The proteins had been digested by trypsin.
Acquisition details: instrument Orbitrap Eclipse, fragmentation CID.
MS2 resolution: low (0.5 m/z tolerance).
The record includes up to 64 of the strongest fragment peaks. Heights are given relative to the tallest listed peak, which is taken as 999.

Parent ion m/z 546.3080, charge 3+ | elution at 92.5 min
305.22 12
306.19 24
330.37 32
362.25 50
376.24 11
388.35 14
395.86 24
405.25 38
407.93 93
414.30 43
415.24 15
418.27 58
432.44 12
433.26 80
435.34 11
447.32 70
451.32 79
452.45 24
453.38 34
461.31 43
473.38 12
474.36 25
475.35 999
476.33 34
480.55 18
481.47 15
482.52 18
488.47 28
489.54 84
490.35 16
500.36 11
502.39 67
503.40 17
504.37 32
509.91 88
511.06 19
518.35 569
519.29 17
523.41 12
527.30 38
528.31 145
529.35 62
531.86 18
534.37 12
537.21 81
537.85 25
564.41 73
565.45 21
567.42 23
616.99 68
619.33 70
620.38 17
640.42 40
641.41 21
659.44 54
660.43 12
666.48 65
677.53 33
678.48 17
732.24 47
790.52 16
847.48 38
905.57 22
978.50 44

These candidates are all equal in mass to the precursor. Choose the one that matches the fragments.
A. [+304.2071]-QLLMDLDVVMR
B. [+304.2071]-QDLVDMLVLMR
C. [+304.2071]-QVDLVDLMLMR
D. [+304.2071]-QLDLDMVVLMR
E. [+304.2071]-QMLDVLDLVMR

Candidate A. b and y ions matched to peaks: 12 for A, 4 for B, 3 for C, 6 for D and 8 for E.

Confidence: 0.99
Ions assigned:
m/z 306.19: y2
m/z 433.26: b1
m/z 453.38: b5++
m/z 489.54: y8++
m/z 504.37: y4
m/z 509.91: b6++
m/z 518.35: a2
m/z 528.31: b2-H2O
m/z 537.21: y9-H2O++
m/z 567.42: b7++
m/z 616.99: b8++
m/z 619.33: y5
m/z 620.38: y5 M+1
m/z 659.44: b3
m/z 660.43: b3 M+1
m/z 666.48: b9++
m/z 847.48: y7
m/z 905.57: b5
m/z 978.50: y8